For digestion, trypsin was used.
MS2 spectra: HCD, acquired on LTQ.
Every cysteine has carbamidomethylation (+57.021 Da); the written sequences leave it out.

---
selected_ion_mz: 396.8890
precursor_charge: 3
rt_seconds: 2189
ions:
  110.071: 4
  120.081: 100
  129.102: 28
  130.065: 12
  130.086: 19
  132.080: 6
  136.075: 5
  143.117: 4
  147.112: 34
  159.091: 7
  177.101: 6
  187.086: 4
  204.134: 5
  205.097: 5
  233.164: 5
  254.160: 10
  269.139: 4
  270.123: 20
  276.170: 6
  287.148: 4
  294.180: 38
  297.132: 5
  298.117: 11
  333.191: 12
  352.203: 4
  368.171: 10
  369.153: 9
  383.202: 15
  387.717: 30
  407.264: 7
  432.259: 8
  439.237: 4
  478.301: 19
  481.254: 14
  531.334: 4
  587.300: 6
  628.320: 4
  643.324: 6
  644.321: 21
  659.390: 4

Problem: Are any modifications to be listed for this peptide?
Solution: Negative.

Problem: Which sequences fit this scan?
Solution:
- RPEFGGLVWK - 99%

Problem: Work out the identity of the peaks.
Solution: y1 (147.11), y2 (333.19), y3 (432.26), y6 (659.39), b2 (254.16), b3 (383.20), y1-H2O (129.10), y1-NH3 (130.09), internal FG-CO (177.10), internal FG (205.10), imm F (120.08), imm W (159.09)

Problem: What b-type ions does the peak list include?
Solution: b2 and b3.